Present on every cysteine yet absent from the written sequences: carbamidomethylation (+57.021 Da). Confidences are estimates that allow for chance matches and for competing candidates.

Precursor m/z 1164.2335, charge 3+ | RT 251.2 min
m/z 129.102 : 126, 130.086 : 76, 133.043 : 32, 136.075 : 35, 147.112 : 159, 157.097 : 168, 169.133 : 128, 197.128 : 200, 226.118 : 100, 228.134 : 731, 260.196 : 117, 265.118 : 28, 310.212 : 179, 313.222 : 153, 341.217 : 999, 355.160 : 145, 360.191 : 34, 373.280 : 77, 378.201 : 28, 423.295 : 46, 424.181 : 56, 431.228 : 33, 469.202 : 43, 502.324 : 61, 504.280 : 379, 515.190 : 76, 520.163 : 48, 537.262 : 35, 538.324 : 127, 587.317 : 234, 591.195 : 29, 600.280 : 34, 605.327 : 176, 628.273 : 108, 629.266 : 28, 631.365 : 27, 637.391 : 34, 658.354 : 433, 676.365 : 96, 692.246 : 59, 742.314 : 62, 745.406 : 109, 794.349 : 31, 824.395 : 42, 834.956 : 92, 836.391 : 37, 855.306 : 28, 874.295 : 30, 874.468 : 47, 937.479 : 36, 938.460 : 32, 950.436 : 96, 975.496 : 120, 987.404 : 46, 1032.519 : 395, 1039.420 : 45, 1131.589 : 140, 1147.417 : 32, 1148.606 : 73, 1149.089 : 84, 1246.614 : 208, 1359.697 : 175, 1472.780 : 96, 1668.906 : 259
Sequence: [Carbamyl]-LALYTACGGMNPQECLPVILDVGTENEELLK
Est. probability: 0.99
Modifications: carbamylation on the N-terminus
Elemental formula: C150H244N38O51S3
Theoretical neutral mass: 3489.6830 Da
Cleavages seen: 21 of 30
Neutral mass: 3489.679 Da
Peak annotations: b3 = 341.217 | b2 = 228.134 | b6-18 = 658.354 | y9 = 1032.519 | b4 = 504.280 | y15 = 1668.906 | b5-18 = 587.317 | y11 = 1246.614 | int(PV) = 197.128 | int(LPV) = 310.212 | b5 = 605.327 | y12 = 1359.697 | b1 = 157.097 | y1 = 147.112 | a3 = 313.222 | int(PQE) = 355.160 | y10 = 1131.589 | int(PV-28) = 169.133 | int(PVILD) = 538.324 | a1 = 129.102 | y8 = 975.496 | y2 = 260.196 | y6 = 745.406 | int(PQECL) = 628.273 | int(PQ) = 226.118 | b6 = 676.365 | b9 = 950.436 | y13 = 1472.780 | y15^2 = 834.956 | y3 = 373.280 | y1-17 = 130.086 | int(PQEC) = 515.190 | y4 = 502.324 | int(LPVI) = 423.295 | int(NPQE) = 469.202 | b7 = 836.391 | immonium Y = 136.075 | int(PVILDV) = 637.391 | int(LYT-18) = 360.191 | immonium C(cam) = 133.043 | int(YT) = 265.118 | int(LYT) = 378.201 | y5 = 631.365

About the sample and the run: The sample analysed here came from Homo sapiens. The sample: material: cell line; strain: 59M. enzyme=trypsin. Fragmentation was carried out by HCD.